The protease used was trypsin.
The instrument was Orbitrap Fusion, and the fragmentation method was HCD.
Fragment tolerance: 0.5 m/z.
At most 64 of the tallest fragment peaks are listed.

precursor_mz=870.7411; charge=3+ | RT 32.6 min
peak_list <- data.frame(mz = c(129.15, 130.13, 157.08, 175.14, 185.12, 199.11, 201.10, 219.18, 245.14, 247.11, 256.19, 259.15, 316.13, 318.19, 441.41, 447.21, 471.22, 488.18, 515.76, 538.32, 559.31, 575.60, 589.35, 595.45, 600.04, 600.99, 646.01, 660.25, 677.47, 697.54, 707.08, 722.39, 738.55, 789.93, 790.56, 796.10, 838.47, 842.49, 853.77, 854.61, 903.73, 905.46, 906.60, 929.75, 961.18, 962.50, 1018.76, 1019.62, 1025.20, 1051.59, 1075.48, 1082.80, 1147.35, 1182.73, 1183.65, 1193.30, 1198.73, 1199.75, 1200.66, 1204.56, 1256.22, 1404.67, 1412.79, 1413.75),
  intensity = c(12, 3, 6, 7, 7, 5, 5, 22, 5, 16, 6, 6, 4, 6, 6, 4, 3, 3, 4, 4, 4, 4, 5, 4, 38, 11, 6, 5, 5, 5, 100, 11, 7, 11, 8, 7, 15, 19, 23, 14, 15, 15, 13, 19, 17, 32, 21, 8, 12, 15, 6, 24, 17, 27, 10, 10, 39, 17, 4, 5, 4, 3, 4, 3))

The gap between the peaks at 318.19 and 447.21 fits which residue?
They sit 129.02 apart, and that matches glutamate (E) (residue mass 129.04).

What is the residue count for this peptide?
It contains 24 residues.

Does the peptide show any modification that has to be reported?
No, there is none to report.

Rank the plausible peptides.
VFAEDQDVQCASQSEVTNGKEVAR (99%)

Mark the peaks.
y1 175.14, y11^2+ 595.45, y13 1404.67, y14^2+ 738.55, y15^2+ 789.93, y16^2+ 853.77, y17^2+ 903.73, y18^2+ 961.18, y19^2+ 1025.20, y20^2+ 1082.80, y20^3+ 722.39, y21^2+ 1147.35, y22^2+ 1182.73, y23^2+ 1256.22, b2 247.11, b3 318.19, b4 447.21, y1-18 157.08, a2 219.18

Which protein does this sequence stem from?
SWI/SNF-related matrix-associated actin-dependent regulator of chromatin subfamily A containing DEAD/H box 1 (Smarcad1, Q04692), residues 287 to 310.

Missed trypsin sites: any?
1 missed: after K20.

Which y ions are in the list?
y1, y11, y13, y14, y15, y16, y17, y18, y19, y20, y21, y22 and y23.